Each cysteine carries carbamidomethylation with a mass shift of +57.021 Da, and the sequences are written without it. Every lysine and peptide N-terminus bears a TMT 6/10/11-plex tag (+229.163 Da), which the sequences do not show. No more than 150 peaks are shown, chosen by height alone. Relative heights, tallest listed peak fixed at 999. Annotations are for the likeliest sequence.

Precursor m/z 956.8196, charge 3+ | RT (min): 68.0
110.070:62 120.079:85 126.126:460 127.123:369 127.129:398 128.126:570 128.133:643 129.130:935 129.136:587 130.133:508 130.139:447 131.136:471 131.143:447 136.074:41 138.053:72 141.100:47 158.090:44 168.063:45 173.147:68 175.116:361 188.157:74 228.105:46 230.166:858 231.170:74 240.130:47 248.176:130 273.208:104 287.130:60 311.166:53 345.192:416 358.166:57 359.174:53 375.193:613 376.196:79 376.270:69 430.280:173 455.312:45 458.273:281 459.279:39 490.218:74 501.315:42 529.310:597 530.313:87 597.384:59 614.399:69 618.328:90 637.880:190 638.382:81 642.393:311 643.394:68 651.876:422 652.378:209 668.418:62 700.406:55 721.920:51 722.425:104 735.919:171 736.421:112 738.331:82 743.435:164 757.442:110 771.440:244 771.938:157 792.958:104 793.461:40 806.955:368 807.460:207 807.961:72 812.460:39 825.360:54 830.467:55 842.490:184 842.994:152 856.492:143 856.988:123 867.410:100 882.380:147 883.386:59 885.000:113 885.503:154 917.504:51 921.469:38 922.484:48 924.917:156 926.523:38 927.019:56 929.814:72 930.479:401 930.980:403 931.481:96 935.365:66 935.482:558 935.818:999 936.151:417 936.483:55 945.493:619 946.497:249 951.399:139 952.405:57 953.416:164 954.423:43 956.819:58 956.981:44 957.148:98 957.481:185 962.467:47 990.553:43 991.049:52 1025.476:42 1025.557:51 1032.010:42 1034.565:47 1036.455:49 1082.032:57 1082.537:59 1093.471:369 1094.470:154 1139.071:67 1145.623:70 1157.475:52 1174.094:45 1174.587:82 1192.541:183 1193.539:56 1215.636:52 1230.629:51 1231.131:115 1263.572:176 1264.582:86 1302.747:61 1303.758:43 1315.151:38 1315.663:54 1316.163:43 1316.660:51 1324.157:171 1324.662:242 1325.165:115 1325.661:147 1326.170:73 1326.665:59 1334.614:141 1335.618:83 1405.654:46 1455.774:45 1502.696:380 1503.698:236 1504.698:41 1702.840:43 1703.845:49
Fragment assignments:
y1 175.116
y3 375.193
y4 490.218
y6 738.331
y7 825.360
y8 882.380
y9 953.416
y11 1157.475
b1 345.192
b2 458.273
b3 529.310
b4 642.393
b5 743.435
b6 830.467
b7 945.493
b8 1302.747
b8++ 651.876
b9++ 700.406
b10++ 735.919
b11++ 771.440
b12++ 806.955
b13++ 856.492
b14++ 885.000
y1-NH3 158.090
y2-NH3 287.130
y3-NH3 358.166
y10-CH4SO 1036.455
y11-CH4SO 1093.471
y12-CH4SO 1192.541
y13-CH4SO 1263.572
y14-CH4SO 1334.614
y15-CH4SO 1405.654
y16-CH4SO 1502.696
b6-H2O 812.460
a2 430.280
a3 501.315
a4 614.399
a7 917.504
p-CH4SO+++ 935.482
p+++ 956.819
internal PAA 240.130
internal PAAA 311.166
internal KP 455.312
internal KPAA 597.384
Imm-F 120.079
tag ion 230.166
reporter 126.126
reporter 127.123
reporter 127.129
reporter 128.126
reporter 128.133
reporter 129.130
reporter 129.136
reporter 130.133
reporter 130.139
reporter 131.136
reporter 131.143
tag ion 13C 231.170
y3 13C 376.196
b2 13C 459.279
b3 13C 530.313
b4 13C 643.394
b8++ 13C 652.378
b10++ 13C 736.421
b11++ 13C 771.938
b12++ 13C 807.460
b12++ 13C2 807.961
b13++ 13C 856.988
y8 13C 883.386
b14++ 13C 885.503
p-CH4SO+++ 13C 935.818
p-CH4SO+++ 13C2 936.151
p-CH4SO+++ 13C3 936.483
b7 13C 946.497
y9 13C 954.423
p+++ 13C 957.148
p+++ 13C2 957.481
y11-CH4SO 13C 1094.470
y12-CH4SO 13C 1193.539
y13-CH4SO 13C 1264.582
b8 13C 1303.758
y14-CH4SO 13C 1335.618
y16-CH4SO 13C 1503.698
y16-CH4SO 13C2 1504.698
Leading candidate: DIAITSDKPAAAVGM[Oxidation]AGSFTDAER 0.99
Molecular formula: C117[13C]8H204N30[15N]2O42S; Matched intensity: 77%; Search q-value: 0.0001; From protein: Kinesin-1 heavy chain (Kif5b, Q61768); Protein positions: 395-418; Species: Mus musculus; Precursor neutral mass: 2867.437 Da

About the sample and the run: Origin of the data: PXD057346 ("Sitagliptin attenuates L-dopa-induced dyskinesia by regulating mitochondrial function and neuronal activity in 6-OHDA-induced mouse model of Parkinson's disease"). The material is from Mus musculus. Sample details: run type: fraction series; material: striatum; mixed conditions: vehicle + L-dopa and sitagliptin + L-dopa; fraction: fraction 01. Proteins were proteolysed with trypsin. The mass spectrometer used was Orbitrap Exploris 240, with HCD as the fragmentation method.